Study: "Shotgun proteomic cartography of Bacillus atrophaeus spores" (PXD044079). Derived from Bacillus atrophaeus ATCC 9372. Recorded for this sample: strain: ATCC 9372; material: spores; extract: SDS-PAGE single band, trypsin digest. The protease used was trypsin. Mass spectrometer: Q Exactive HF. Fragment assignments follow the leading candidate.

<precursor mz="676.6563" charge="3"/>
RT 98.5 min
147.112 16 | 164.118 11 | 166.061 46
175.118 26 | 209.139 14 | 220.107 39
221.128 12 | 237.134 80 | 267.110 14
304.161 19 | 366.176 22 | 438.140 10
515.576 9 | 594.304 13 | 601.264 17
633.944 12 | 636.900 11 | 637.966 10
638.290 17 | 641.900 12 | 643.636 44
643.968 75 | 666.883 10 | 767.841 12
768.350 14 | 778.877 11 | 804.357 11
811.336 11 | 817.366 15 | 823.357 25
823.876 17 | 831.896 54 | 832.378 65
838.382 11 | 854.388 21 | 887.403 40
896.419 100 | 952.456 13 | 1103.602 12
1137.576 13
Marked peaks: no ion series assigned
Likeliest peptide: no reliable match